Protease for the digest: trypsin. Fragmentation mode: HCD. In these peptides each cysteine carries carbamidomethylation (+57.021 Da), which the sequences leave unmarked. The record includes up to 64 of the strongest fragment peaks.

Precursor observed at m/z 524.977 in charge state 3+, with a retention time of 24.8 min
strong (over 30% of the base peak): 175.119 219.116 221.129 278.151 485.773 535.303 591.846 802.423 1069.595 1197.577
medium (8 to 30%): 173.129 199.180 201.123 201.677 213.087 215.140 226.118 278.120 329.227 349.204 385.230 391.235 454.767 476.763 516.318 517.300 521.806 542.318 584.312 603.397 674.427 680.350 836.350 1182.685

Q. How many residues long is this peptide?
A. Peptide length = 14 residues.

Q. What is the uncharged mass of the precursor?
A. Multiplying (m/z − 1.00728) by 3 gives a neutral mass of 1571.909 Da.

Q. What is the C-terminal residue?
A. It is lysine (K).

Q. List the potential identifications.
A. ISRKPDTTAVIIMK, almost certain, 99%

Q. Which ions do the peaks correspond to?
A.
- a2, 173.129
- b2, 201.123
- int. PD, 213.087
- y2, 278.151
- a3, 329.227
- b6^2+, 349.204
- y3, 391.235
- b9-H2O^2+, 476.763
- b9^2+, 485.773
- b10^2+, 535.303
- b11^2+, 591.846
- y5, 603.397
- y6, 674.427
- b10, 1069.595
- b11, 1182.685

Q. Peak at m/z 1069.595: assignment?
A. The annotation at m/z 1069.595 is b10, which stands for the first 10 residues (ISRKPDTTAV), charge 1+.